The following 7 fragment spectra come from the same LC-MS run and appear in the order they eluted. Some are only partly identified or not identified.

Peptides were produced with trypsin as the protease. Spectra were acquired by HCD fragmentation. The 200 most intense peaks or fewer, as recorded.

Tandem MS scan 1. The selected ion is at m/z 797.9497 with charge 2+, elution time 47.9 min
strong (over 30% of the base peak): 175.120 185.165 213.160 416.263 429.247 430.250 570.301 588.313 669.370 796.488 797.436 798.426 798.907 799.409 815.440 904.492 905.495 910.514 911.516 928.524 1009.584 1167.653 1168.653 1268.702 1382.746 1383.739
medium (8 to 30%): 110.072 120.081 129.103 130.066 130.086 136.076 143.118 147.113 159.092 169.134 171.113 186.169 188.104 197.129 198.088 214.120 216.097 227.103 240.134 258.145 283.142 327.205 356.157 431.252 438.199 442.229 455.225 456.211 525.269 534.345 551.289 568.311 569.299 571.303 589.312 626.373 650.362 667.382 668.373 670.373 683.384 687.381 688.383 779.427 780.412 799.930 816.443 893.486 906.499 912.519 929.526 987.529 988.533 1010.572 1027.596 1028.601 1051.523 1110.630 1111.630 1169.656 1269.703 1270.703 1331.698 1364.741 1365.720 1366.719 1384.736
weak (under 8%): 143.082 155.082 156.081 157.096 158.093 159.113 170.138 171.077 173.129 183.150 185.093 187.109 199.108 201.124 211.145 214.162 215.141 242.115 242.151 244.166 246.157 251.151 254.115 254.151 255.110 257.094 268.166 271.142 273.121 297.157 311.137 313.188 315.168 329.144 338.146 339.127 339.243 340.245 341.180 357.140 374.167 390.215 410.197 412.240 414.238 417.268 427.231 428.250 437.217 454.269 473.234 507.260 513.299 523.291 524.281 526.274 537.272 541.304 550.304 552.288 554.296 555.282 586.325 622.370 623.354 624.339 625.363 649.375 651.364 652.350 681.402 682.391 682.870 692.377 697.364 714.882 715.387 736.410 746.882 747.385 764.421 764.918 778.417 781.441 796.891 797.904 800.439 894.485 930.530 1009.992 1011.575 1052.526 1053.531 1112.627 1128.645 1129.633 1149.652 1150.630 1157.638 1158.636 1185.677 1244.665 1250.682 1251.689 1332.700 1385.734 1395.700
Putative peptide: IVNTGT(-18.01)VLQVGDGIAR, probability 45%; alternatively IVNTGTVLQVGD(-18.01)GIAR, probability 40%
Too few site-determining ions to place the modification firmly.
What each peak is under the best match: internal-VG-CO = 129.103, internal-GI-CO = 143.118, internal-VG = 157.096, y1-NH3 = 158.093, internal-GI = 171.113, y1 = 175.120, a2 = 185.165, a2 M+1 = 186.169, internal-NT-CO = 188.104, internal-NT-H2O = 198.088, b2 = 213.160, internal-VN = 214.120, b2 M+1 = 214.162, internal-NT = 216.097, internal-GT(-18.01)V = 240.134, internal-TGT(-18.01) = 242.115, internal-LQ = 242.151, y2 = 246.157, internal-NTG-H2O = 255.110, internal-NTG = 273.121, internal-VNT-H2O = 297.157, internal-VNT = 315.168, b3 = 327.205, internal-VGDG = 329.144, internal-NTGT(-18.01) = 356.157, y4 = 416.263, y4 M+1 = 417.268, b4 = 428.250, b6-H2O = 550.304, b6-NH3 = 551.289, b6-NH3 M+1 = 552.288, b6 = 568.311, y6-H2O = 570.301, y6-H2O M+1 = 571.303, y6 = 588.313, y6 M+1 = 589.312, b7-H2O = 649.375, b7 = 667.382, y7-H2O = 669.370, y7-H2O M+1 = 670.373, y14-H2O²⁺ = 682.870, y7 = 687.381, y7 M+1 = 688.383, y8 = 815.440, y8 M+1 = 816.443, y9-H2O = 910.514, y9-H2O M+1 = 911.516, y9-H2O M+2 = 912.519, y9 = 928.524, y9 M+1 = 929.526, y9 M+2 = 930.530, y10-H2O = 1009.584, y10-NH3 = 1010.572, y10-NH3 M+1 = 1011.575, y10 = 1027.596, y10 M+1 = 1028.601, y11 = 1110.630, y11 M+1 = 1111.630, y11 M+2 = 1112.627, y12-H2O = 1149.652, y12-NH3 = 1150.630, y12 = 1167.653, y12 M+1 = 1168.653, y12 M+2 = 1169.656, y13-H2O = 1250.682, y13-H2O M+1 = 1251.689, y13 = 1268.702, y13 M+1 = 1269.703, y13 M+2 = 1270.703, y14-H2O = 1364.741, y14-NH3 = 1365.720, y14-NH3 M+1 = 1366.719, y14 = 1382.746, y14 M+1 = 1383.739, y14 M+2 = 1384.736, y14 M+3 = 1385.734

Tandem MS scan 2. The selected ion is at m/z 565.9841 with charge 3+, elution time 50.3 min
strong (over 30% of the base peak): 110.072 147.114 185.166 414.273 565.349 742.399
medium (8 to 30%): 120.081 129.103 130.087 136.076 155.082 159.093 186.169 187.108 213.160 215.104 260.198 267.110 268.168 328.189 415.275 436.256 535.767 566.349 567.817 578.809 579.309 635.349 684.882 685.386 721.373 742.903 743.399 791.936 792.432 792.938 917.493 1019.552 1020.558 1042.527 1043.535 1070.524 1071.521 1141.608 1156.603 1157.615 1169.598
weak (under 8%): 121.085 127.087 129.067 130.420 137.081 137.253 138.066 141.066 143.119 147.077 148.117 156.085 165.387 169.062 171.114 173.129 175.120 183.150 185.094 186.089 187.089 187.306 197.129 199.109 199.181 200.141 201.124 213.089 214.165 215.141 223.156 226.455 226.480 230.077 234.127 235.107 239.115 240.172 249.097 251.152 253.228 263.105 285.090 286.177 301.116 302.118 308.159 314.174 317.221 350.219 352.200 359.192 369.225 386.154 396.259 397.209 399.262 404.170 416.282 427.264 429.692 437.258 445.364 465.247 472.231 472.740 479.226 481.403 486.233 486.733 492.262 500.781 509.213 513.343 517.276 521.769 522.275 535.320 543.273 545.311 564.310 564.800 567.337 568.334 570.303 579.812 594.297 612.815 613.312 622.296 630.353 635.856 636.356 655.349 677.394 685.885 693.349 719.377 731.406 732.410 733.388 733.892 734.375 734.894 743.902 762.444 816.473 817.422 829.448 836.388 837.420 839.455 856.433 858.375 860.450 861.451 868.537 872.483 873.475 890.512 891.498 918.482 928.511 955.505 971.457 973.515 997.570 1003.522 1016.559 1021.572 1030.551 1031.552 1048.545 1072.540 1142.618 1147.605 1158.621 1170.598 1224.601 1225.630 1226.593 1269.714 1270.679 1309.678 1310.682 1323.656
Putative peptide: not identified

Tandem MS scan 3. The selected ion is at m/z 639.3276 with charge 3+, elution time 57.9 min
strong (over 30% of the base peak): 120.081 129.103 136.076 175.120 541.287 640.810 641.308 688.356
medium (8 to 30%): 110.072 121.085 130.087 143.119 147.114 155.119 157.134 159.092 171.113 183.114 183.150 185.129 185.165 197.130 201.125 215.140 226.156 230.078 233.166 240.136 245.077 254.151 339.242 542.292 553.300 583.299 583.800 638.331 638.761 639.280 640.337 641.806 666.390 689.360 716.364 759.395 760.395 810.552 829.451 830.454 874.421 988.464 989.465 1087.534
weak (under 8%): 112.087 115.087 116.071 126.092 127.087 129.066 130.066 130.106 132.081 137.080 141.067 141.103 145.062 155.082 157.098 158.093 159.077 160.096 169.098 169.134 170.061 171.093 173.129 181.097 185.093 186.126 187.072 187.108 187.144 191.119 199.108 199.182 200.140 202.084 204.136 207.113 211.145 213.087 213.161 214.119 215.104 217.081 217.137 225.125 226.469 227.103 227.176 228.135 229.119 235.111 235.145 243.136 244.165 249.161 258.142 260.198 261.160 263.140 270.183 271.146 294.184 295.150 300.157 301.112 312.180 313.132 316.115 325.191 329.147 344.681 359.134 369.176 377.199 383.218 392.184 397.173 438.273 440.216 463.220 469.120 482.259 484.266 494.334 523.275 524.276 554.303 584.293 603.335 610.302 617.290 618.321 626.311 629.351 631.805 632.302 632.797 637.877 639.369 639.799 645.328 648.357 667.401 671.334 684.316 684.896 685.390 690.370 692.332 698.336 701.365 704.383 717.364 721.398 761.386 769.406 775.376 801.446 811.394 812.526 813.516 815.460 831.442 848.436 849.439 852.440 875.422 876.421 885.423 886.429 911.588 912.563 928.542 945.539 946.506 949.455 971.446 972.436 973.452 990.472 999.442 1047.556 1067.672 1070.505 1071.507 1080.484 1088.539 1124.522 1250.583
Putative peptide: LASLAD(-18.01)LYVNDAFGTAHR, probability 50%; alternatively LAS(-18.01)LADLYVNDAFGTAHR, probability 35%
Too few site-determining ions to place the modification firmly.
What each peak is under the best match: H immonium = 110.072, R-NH3 immonium = 112.087, F immonium = 120.081, F immonium M+1 = 121.085, Y immonium = 136.076, Y immonium M+1 = 137.080, internal-AS-H2O = 141.067, a2 = 157.134, y1-NH3 = 158.093, internal-AS = 159.077, internal-SL-CO = 173.129, y1 = 175.120, internal-SL-H2O = 183.114, b2 = 185.129, internal-VN-CO = 186.126, internal-DA = 187.072, internal-SL = 201.125, internal-ND-CO = 202.084, internal-VN = 214.119, internal-ND = 230.078, internal-YV-CO = 235.145, a3 = 244.165, b3-H2O = 254.151, internal-YV = 263.140, y5²⁺ = 271.146, y2-NH3 = 295.150, y2 = 312.180, internal-VND = 329.147, y6²⁺ = 344.681, internal-SLAD(-18.01) = 369.176, y3 = 383.218, b5-H2O = 438.273, y4 = 484.266, y5-H2O = 523.275, y5 = 541.287, y5 M+1 = 542.292, b6 = 553.300, b6 M+1 = 554.303, y11-NH3²⁺ = 617.290, b7 = 666.390, y6-NH3 = 671.334, y6 = 688.356, y6 M+1 = 689.360, y6 M+2 = 690.370, y7 = 759.395, y7 M+1 = 760.395, b8 = 829.451, b8 M+1 = 830.454, y8 = 874.421, y8 M+1 = 875.422, y8 M+2 = 876.421, y9-NH3 = 971.446, y9 = 988.464, y9 M+1 = 989.465, y9 M+2 = 990.472, y10-NH3 = 1070.505, y10-NH3 M+1 = 1071.507, y10 = 1087.534, y10 M+1 = 1088.539

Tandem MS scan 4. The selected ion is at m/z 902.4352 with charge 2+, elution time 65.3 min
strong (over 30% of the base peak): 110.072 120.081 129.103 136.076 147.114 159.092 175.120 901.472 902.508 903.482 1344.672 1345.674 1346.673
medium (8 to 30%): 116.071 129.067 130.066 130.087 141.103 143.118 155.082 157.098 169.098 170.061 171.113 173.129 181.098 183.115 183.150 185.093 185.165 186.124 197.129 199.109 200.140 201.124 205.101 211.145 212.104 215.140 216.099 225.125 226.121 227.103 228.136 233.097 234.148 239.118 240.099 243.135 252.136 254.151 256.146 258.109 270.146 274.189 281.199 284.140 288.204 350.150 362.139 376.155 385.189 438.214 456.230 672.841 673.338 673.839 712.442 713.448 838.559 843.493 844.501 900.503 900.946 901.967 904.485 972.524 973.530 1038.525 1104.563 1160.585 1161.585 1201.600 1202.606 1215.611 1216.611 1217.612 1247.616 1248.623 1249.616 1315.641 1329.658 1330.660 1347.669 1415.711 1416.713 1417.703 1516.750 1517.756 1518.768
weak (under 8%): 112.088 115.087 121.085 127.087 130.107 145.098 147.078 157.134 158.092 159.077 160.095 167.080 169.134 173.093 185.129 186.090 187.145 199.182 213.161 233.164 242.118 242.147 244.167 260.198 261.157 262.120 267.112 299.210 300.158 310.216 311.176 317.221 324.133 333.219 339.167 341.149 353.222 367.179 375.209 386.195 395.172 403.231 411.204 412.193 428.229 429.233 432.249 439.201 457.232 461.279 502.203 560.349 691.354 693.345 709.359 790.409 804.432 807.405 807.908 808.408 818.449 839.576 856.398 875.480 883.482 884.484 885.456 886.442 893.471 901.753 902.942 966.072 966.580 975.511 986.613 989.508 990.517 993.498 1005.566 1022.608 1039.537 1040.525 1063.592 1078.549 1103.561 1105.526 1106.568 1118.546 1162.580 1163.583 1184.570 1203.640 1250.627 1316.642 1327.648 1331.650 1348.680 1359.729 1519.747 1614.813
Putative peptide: TMEINPE(+14.02)NAIMEELR, probability 20%; alternatively TMEINPENAIME(+14.02)ELR, probability 5%; alternatively TMEINPENAIMEE(+14.02)LR, probability 5%
Too few site-determining ions to place the modification firmly.
What each peak is under the best match: R-NH3 immonium = 112.088, y1-NH3 = 158.092, y1 = 175.120, a2 = 205.101, b2 = 233.097, y2 = 288.204, b3 = 362.139, y6 = 790.409, y9 = 1118.546, y10 = 1215.611, y10 M+1 = 1216.611, y10 M+2 = 1217.612, y11 = 1329.658, y11 M+1 = 1330.660

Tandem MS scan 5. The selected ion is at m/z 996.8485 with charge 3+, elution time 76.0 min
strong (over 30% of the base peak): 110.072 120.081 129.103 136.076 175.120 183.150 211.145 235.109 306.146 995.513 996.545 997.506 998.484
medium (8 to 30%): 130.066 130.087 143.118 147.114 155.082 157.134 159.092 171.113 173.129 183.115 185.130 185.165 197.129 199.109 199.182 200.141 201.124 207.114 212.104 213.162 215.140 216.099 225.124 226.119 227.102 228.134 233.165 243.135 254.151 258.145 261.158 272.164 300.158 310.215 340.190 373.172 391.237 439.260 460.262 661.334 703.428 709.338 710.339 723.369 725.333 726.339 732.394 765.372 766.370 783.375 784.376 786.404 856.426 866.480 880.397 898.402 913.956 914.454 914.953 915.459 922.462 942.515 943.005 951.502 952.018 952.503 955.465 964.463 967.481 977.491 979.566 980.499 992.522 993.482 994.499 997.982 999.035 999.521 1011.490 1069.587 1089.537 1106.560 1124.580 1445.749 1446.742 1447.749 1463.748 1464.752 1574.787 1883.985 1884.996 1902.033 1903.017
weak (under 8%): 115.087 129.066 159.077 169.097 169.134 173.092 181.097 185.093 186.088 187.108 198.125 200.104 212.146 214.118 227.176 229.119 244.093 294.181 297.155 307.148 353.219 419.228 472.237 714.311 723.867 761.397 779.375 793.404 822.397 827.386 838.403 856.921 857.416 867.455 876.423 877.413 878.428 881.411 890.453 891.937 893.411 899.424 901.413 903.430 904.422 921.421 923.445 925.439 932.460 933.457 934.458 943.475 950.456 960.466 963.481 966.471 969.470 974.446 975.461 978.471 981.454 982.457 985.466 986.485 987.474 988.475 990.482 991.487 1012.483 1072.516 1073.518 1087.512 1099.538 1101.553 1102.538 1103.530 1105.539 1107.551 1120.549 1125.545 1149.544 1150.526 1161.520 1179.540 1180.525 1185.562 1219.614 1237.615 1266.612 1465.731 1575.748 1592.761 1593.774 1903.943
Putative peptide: unidentified

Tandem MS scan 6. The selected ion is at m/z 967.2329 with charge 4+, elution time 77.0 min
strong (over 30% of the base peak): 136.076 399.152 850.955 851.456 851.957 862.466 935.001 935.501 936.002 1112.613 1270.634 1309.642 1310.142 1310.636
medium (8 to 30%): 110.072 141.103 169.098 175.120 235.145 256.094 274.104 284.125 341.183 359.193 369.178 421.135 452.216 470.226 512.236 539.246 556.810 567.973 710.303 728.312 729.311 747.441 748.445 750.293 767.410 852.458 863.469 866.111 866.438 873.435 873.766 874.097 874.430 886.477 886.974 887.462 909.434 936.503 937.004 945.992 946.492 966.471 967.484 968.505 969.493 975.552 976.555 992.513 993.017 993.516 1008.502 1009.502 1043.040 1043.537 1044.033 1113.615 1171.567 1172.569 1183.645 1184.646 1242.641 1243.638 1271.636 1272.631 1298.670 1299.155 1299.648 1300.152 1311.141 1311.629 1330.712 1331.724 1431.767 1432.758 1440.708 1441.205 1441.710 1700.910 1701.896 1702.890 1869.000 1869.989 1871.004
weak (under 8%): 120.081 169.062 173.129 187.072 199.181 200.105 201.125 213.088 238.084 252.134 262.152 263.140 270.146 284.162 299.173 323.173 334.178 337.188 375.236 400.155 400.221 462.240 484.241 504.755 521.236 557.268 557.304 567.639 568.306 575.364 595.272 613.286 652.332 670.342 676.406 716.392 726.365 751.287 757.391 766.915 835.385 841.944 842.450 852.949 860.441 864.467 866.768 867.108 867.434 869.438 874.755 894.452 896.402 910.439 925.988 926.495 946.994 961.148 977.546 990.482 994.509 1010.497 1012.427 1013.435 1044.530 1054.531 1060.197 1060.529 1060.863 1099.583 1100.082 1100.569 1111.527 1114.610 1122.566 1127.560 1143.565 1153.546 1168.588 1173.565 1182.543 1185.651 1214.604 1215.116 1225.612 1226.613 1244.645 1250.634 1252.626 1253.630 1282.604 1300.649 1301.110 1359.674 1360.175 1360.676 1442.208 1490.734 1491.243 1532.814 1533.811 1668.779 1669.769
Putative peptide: EGSITSIQAVYVPADDLTDPAPATTFAHLDATTVLSR with a sodium ion in place of a proton (+21.982 Da) (unlocalised), probability 90%
What each peak is: H immonium = 110.072, F immonium = 120.081, Y immonium = 136.076, internal-PA-CO = 141.103, b2-H2O = 169.062, internal-PA = 169.098, internal-SI-CO = 173.129, y1 = 175.120, b2 = 187.072, internal-QA = 200.105, internal-SI = 201.125, internal-DP = 213.088, internal-VY-CO = 235.145, internal-PAT-H2O = 252.134, b3-H2O = 256.094, y2 = 262.152, internal-VY = 263.140, internal-PAT = 270.146, b3 = 274.104, internal-DPA = 284.125, internal-QAV = 299.173, internal-AVY = 334.178, internal-PAPA = 337.188, internal-APAT = 341.183, internal-GSIT = 359.193, b4-H2O = 369.178, y3 = 375.236, internal-SIQA = 400.221, internal-PAD(+21.98)D = 421.135, internal-QAVY = 462.240, b5-H2O = 470.226, y10²⁺ = 556.810, y16³⁺ = 567.639, y16³⁺ M+1 = 567.973, y16³⁺ M+2 = 568.306, b7-H2O = 670.342, y6 = 676.406, y13²⁺ = 716.392, y7 = 747.441, y7 M+1 = 748.445, y14²⁺ = 766.915, y14²⁺ M+1 = 767.410, y16-H2O²⁺ = 841.944, y16-H2O²⁺ M+1 = 842.450, y16²⁺ = 850.955, y16²⁺ M+1 = 851.456, y16²⁺ M+2 = 851.957, y16²⁺ M+3 = 852.458, y8 = 862.466, y8 M+1 = 863.469, y8 M+2 = 864.467, b9-H2O = 869.438, y25³⁺ = 873.435, y25³⁺ M+1 = 873.766, y25³⁺ M+2 = 874.097, y25³⁺ M+3 = 874.430, y17²⁺ = 886.477, y17²⁺ M+1 = 886.974, b9 = 887.462, y18-H2O²⁺ = 925.988, y18-H2O²⁺ M+1 = 926.495, y18²⁺ = 935.001, y18²⁺ M+1 = 935.501, y18²⁺ M+2 = 936.002, y18²⁺ M+3 = 936.503, b10-NH3 = 969.493, y9 = 975.552, y9 M+1 = 976.555, y19²⁺ = 992.513, y19²⁺ M+1 = 993.017, y19²⁺ M+2 = 993.516, y20²⁺ = 1043.040, y20²⁺ M+1 = 1043.537, y20²⁺ M+2 = 1044.033, y20²⁺ M+3 = 1044.530, y30³⁺ = 1060.197, y30³⁺ M+1 = 1060.529, y30³⁺ M+2 = 1060.863, y21²⁺ = 1099.583, y21²⁺ M+1 = 1100.082, y10 = 1112.613, y10 M+1 = 1113.615, y10 M+2 = 1114.610, y11 = 1183.645, y11 M+1 = 1184.646, y11 M+2 = 1185.651, y23²⁺ = 1225.612, y25²⁺ = 1309.642, y25²⁺ M+1 = 1310.142, y25²⁺ M+2 = 1310.636, y25²⁺ M+3 = 1311.141, y12 = 1330.712, y12 M+1 = 1331.724, y13 = 1431.767, y27²⁺ = 1440.708, y27²⁺ M+1 = 1441.205, y27²⁺ M+2 = 1441.710, y27²⁺ M+3 = 1442.208, y14 = 1532.814, y14 M+1 = 1533.811, b16 = 1668.779, b16 M+1 = 1669.769, y16 = 1700.910, y18 = 1869.000, y18 M+1 = 1869.989, y18 M+2 = 1871.004

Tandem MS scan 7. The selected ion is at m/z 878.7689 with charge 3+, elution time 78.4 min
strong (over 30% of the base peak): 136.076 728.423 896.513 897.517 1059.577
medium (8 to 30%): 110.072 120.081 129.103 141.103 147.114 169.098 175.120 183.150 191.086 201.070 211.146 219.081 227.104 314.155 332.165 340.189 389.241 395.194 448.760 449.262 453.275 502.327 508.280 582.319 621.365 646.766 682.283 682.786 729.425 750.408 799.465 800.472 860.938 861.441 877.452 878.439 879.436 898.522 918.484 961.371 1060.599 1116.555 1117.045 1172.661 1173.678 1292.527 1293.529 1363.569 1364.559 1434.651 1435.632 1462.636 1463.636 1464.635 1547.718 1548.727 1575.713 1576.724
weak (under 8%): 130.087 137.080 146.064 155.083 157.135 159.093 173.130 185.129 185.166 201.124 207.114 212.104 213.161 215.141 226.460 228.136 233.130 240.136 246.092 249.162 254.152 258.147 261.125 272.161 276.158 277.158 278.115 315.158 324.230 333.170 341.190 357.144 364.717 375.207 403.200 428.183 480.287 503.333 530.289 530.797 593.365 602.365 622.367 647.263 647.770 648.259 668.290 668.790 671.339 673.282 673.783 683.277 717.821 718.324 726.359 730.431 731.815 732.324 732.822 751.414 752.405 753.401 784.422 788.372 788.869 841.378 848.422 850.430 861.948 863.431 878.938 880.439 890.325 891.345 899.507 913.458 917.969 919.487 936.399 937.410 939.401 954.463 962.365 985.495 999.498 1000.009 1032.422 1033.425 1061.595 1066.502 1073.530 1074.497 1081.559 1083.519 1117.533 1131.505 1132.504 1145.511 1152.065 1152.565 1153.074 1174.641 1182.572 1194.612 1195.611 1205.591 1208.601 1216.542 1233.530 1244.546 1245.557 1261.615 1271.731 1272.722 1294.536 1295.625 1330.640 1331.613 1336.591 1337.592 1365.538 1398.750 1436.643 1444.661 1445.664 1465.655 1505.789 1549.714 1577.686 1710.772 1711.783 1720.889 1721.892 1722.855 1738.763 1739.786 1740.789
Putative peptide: MSIASFYNPGSDAVIYPAPELLEK plus a sodium ion in place of a proton (+21.982 Da), site not determined, probability 45%; alternatively MSLASFYNPGSDAVIYPAPELLEK with a sodium ion in place of a proton (+21.982 Da); the site is not settled, probability 45%
I/L variants: identical fragment masses.
What each peak is under the best match: F immonium = 120.081, y1-H2O = 129.103, y1-NH3 = 130.087, Y immonium = 136.076, Y immonium M+1 = 137.080, internal-PA-CO = 141.103, y1 = 147.114, internal-PG = 155.083, internal-IA-CO = 157.135, internal-PA = 169.098, internal-SI-CO = 173.130, internal-IA = 185.129, internal-VI-CO = 185.166, a2 = 191.086, b2-H2O = 201.070, internal-SI = 201.124, internal-NP = 212.104, internal-VI = 213.161, b2 = 219.081, internal-PE = 227.104, internal-YP-CO = 233.130, internal-IY-CO = 249.162, internal-SIA-H2O = 254.152, y2-H2O = 258.147, internal-YP = 261.125, internal-SIA = 272.161, y2 = 276.158, internal-IY = 277.158, internal-YN = 278.115, b3-H2O = 314.155, b3-H2O M+1 = 315.158, b3 = 332.165, b3 M+1 = 333.170, internal-PEL = 340.189, internal-PEL M+1 = 341.190, y6²⁺ = 364.717, a4 = 375.207, y3 = 389.241, internal-PAPE = 395.194, b4 = 403.200, y8²⁺ = 448.760, y8²⁺ M+1 = 449.262, internal-PELL = 453.275, y4 = 502.327, y4 M+1 = 503.333, internal-PAPEL = 508.280, y9²⁺ = 530.289, internal-PELLE = 582.319, internal-PAPELL = 621.365, internal-PAPELL M+1 = 622.367, y6 = 728.423, y6 M+1 = 729.425, y6 M+2 = 730.431, y7 = 799.465, y7 M+1 = 800.472, y16²⁺ = 860.938, y16²⁺ M+1 = 861.441, y16²⁺ M+2 = 861.948, y8 = 896.513, y8 M+1 = 897.517, y8 M+2 = 898.522, y17²⁺ = 917.969, y18²⁺ = 999.498, y18²⁺ M+1 = 1000.009, y9 = 1059.577, y20²⁺ = 1116.555, y21²⁺ = 1152.065, y21²⁺ M+1 = 1152.565, y21²⁺ M+2 = 1153.074, y10 = 1172.661, y22²⁺ = 1208.601, y11 = 1271.731, b12 = 1292.527, b12 M+1 = 1293.529, b12 M+2 = 1294.536, b13 = 1363.569, b14 = 1462.636, b14 M+1 = 1463.636, b14 M+2 = 1464.635, a15 = 1547.718, a15 M+1 = 1548.727, b15 = 1575.713, b15 M+1 = 1576.724, y16 = 1720.889, y16 M+1 = 1721.892, b16 = 1738.763